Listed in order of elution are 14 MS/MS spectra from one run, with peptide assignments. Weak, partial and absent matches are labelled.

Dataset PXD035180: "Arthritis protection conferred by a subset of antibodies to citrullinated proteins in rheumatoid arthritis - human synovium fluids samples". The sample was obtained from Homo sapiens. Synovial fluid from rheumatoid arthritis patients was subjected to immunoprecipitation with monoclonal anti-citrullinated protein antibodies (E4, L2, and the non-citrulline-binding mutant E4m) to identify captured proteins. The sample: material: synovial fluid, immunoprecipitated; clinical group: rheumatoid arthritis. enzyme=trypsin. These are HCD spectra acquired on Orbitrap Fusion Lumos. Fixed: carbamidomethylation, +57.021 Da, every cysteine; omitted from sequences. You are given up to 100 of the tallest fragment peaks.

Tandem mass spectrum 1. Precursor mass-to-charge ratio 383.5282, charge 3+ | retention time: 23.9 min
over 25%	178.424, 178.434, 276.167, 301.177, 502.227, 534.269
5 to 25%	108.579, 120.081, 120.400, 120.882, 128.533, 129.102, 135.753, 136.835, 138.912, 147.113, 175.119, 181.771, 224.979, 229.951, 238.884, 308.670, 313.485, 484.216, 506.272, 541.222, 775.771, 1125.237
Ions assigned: none
Ranked matches: no confident match

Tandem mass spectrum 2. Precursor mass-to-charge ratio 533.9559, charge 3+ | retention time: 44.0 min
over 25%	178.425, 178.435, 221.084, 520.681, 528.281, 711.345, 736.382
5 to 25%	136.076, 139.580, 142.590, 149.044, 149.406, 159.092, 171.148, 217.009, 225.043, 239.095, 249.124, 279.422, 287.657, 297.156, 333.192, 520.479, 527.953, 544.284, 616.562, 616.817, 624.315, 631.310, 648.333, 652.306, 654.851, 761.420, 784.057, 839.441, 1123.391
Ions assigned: y2 at 333.192, y4 at 624.315, y5 at 711.345, y6 at 839.441, y10++ at 654.851, y11++ at 736.382, b5 at 648.333, b6 at 761.420, b5-NH3 at 631.310, precursor-H2O+++ at 527.953, precursor-NH3+++ at 528.281, immonium Y at 136.076, immonium W at 159.092
Ranked matches: {"KYNELLKSYQWK": "99%"}

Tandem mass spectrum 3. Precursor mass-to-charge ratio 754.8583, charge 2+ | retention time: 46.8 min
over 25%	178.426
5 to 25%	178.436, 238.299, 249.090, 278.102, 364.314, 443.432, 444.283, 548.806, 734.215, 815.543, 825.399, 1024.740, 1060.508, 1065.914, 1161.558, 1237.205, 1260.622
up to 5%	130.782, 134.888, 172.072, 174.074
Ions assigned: y4 at 444.283, y9 at 1060.508, y10 at 1161.558, y11 at 1260.622, b2 at 249.090
Ranked matches: {"M(+15.99)TVTDQVNCPKLS": "90%"}

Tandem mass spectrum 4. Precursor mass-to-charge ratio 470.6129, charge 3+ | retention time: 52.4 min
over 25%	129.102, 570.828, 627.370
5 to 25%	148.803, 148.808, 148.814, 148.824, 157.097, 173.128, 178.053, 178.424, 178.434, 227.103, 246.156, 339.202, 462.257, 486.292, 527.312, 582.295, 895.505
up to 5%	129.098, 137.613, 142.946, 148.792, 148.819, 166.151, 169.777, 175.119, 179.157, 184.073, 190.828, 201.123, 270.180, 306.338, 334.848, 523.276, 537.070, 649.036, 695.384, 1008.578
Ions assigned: y1 at 175.119, y2 at 246.156, y9++ at 527.312, y10++ at 570.828, y11++ at 627.370, b2 at 157.097, b3 at 270.180, y8-NH3++ at 462.257, b4-H2O at 339.202, a2 at 129.102, int IS-CO at 173.128, int IS at 201.123, int PRLQAE at 695.384
Ranked matches: {"GVISIPRLQAEAR": "90%"}

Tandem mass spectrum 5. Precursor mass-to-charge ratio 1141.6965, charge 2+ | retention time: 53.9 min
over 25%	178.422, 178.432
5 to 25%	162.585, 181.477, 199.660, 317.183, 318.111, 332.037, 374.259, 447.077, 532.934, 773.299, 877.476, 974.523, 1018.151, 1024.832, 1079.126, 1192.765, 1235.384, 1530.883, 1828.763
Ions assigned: none
Ranked matches: unidentified

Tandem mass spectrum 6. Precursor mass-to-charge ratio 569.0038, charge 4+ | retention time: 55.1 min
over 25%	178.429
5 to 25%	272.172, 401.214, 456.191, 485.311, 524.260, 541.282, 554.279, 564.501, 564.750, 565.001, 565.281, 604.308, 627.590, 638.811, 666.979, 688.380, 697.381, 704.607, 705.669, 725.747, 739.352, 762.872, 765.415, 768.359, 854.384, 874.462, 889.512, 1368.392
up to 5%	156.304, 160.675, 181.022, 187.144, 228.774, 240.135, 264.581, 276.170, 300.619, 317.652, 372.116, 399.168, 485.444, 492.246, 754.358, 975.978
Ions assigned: y3 at 524.260, y5 at 739.352, y6 at 854.384, y8++ at 565.281, y9++ at 638.811, y11++ at 762.872, y15+++ at 666.979, y11-NH3++ at 754.358, precursor-H2O++++ at 564.501, precursor-NH3++++ at 564.750, precursor-NH3++++ M+1 at 565.001
Ranked matches: {"CNCEGKTFFFKDSQYWR": "90%"}

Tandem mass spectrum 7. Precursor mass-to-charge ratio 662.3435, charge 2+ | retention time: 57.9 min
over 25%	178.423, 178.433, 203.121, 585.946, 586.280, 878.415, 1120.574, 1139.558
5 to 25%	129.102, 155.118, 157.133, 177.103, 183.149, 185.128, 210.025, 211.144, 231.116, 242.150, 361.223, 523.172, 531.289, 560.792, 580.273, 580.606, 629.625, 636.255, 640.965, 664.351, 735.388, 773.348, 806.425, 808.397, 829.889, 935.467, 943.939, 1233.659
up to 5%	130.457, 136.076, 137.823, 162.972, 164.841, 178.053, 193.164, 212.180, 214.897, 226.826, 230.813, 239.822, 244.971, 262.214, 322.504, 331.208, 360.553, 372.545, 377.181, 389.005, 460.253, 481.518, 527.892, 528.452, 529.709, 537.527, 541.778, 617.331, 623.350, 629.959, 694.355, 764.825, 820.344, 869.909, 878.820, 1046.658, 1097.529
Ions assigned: y6 at 664.351, y7 at 735.388, y8 at 806.425, y9 at 935.467, y11 at 1139.558, b2 at 185.128, b3 at 242.150, y1-H2O at 129.102, a2 at 157.133
Ranked matches: {"ALGFEAAESSLTK": "85%", "none of these": "15%"}

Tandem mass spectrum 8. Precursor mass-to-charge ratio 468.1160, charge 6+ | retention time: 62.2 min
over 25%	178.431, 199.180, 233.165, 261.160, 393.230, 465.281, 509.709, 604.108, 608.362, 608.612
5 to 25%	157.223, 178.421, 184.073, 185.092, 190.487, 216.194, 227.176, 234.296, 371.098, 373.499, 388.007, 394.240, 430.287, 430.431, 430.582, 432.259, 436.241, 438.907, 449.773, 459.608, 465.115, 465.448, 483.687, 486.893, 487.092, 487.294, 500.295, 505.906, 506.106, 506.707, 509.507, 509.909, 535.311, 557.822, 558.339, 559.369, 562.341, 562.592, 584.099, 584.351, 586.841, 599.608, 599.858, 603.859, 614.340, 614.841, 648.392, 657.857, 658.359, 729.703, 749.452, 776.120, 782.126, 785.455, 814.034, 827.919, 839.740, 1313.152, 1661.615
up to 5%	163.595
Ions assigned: y4 at 436.241, y5 at 535.311, y6 at 648.392, y7 at 785.455, y7++ at 393.230, y8++ at 449.773, y9++ at 500.295, y12++ at 614.340, y13++ at 657.857, y13+++ at 438.907, y21+++ at 749.452, b2 at 261.160, a2 at 233.165, precursor-H2O^6 at 465.115, precursor-NH3^6 at 465.281, precursor-NH3^6 M+1 at 465.448, y12++ M+1 at 614.841, y13++ M+1 at 658.359
Ranked matches: {"FIIPSPKRPVKLLSGGNTLHLVSTTK": "90%"}

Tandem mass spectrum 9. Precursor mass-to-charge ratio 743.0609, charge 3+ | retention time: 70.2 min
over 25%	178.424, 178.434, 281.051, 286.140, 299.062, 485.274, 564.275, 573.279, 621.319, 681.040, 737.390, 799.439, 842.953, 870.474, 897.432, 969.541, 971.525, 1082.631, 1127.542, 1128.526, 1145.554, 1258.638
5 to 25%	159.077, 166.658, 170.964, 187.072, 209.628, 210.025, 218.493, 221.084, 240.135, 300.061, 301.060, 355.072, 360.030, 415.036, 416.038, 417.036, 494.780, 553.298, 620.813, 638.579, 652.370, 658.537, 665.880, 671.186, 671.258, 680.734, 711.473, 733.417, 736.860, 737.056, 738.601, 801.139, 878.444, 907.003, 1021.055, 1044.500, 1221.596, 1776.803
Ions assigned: y4 at 553.298, y5 at 652.370, y6 at 799.439, y7 at 870.474, y8 at 969.541, y8++ at 485.274, y9 at 1082.631, y11++ at 665.880, y14++ at 842.953, y15++ at 907.003, y16++ at 971.525, y17++ at 1021.055, y17+++ at 681.040, b2 at 187.072, b3 at 286.140, b8 at 897.432, b9 at 1044.500, b10 at 1145.554, b10++ at 573.279, b11 at 1258.638, b10-H2O at 1127.542, b10-NH3 at 1128.526, b10-H2O++ at 564.275, b11-H2O++ at 620.813, a2 at 159.077, precursor-H2O+++ at 737.056, precursor-NH3+++ at 737.390, b11-H2O++ M+1 at 621.319
Ranked matches: {"DAVEKPQEFTIVAFVKYDK": "99%"}

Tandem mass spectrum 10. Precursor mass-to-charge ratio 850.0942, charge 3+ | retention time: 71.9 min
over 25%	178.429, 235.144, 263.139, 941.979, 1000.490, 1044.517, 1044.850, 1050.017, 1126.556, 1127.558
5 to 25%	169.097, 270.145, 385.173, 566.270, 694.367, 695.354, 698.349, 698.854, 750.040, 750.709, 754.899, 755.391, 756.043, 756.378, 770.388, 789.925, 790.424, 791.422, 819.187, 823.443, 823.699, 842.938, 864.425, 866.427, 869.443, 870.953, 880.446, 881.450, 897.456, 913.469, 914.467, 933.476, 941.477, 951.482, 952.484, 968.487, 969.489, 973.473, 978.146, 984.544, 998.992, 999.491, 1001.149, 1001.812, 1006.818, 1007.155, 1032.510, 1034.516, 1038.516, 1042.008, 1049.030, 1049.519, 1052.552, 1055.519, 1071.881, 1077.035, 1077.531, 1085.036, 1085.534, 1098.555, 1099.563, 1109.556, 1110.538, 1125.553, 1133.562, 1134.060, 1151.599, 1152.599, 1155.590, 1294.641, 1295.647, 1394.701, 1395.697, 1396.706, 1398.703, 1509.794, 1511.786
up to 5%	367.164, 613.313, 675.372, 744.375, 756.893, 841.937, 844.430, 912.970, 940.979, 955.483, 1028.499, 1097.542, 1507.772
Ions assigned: none
Ranked matches: none found

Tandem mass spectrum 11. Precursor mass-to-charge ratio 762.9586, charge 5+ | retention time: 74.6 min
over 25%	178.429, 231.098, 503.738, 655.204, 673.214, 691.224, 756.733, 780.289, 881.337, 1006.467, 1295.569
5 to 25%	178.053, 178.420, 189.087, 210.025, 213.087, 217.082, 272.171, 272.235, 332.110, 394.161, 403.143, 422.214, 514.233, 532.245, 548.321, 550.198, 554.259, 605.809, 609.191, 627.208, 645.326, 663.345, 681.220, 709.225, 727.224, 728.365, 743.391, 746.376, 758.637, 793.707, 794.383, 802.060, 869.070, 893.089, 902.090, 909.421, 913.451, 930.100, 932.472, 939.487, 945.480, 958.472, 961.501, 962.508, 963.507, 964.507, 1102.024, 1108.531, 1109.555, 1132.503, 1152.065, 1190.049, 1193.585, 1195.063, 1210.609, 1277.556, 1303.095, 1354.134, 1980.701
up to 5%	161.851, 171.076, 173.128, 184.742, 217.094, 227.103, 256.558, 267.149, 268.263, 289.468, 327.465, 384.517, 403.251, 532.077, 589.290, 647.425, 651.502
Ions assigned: y2 at 272.171, y4 at 548.321, y5 at 663.345, y6 at 794.383, y7 at 909.421, y8 at 1006.467, y8++ at 503.738, y9++ at 554.259, y18++ at 1108.531, b2 at 217.082, b3 at 332.110, b4 at 403.143, b22++ at 1190.049, b22+++ at 793.707, b24++ at 1303.095, b24+++ at 869.070, b25+++ at 902.090, y5-H2O at 645.326, a2 at 189.087
Ranked matches: {"SEDAGGAEGETPHMLLRPHVFM(+15.99)PEVTPDMDYLPR": "75%", "SEDAGGAEGETPHM(+15.99)LLRPHVFMPEVTPDMDYLPR": "10%"}
The doubt is over which residue is modified.

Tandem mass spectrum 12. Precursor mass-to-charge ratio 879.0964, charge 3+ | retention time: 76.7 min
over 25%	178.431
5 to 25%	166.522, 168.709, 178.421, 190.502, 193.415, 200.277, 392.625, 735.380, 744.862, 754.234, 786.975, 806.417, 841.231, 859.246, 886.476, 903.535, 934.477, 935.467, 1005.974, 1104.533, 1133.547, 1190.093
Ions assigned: none
Ranked matches: no reliable match

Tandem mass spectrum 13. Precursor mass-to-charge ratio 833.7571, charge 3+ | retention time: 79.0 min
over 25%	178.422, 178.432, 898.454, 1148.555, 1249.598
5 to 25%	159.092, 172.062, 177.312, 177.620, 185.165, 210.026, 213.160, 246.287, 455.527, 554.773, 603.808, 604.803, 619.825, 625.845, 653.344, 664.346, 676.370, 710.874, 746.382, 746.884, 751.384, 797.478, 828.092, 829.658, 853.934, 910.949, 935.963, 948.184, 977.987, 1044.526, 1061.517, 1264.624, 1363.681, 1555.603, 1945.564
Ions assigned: y6 at 664.346, y7 at 751.384, y8 at 898.454, y9 at 1061.517, y10 at 1148.555, y11 at 1249.598, b12++ at 625.845, b13++ at 676.370, y3-H2O++ at 159.092, b14-H2O++ at 710.874, precursor-NH3+++ at 828.092
Ranked matches: {"GAVDHKLSLESLTSYFSIESSTK": "90%"}

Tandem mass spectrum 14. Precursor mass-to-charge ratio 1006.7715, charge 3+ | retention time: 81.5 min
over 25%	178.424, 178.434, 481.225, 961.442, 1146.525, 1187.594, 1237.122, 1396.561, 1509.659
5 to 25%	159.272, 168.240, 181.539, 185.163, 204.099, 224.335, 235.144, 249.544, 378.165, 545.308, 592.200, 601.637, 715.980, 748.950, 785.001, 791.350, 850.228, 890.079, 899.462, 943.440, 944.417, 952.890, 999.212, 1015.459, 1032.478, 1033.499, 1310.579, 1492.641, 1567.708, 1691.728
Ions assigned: y2 at 204.099, y9 at 961.442, y9++ at 481.225, y10 at 1032.478, y11 at 1146.525, b3 at 378.165, b11 at 1396.561, b12 at 1509.659, y9-H2O at 943.440, y9-NH3 at 944.417, y10-NH3 at 1015.459, y14-NH3 at 1492.641, b14-H2O at 1691.728, a2 at 235.144
Ranked matches: {"VYDYYETDEFAIAEYNAPCSKDLGNA": "90%"}